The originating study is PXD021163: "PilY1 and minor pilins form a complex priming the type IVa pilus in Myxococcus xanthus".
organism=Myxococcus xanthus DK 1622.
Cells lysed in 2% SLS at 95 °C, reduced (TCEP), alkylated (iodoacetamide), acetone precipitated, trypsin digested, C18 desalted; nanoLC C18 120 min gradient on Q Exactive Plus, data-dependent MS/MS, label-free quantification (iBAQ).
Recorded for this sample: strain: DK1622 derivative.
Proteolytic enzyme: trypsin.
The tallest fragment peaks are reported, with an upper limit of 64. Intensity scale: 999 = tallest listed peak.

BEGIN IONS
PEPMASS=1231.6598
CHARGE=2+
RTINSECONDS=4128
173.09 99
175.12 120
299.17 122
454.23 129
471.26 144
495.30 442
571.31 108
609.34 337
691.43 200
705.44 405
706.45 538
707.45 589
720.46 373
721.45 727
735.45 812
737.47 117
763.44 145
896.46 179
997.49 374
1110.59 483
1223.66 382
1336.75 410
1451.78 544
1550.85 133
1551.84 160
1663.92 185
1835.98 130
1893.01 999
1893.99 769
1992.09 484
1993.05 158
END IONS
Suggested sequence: TALNAVGGDLVDILLTATDSTFVR (confidence 0.99)
Modified residues: none
Precursor mass error: -0.6 ppm
Intensity explained: 49%
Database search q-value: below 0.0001
Measured neutral mass: 2461.305 Da
Order not shown by the fragments: T1-A2, L3-A5, G8-D9, A17-D19, S20-V23
Peaks accounted for: 1893.01: y(18), 1451.78: y(13), 1992.09: y(19), 1110.59: y(10), 1336.75: y(12), 1223.66: y(11), 997.49: y(9), 609.34: y(5), 1663.92: y(15), 896.46: y(8), 471.26: b(5), 1550.85: y(14), 1835.98: y(17), 454.23: b(5)-NH3, 299.17: int(ALN), 175.12: y(1), 173.09: b(2)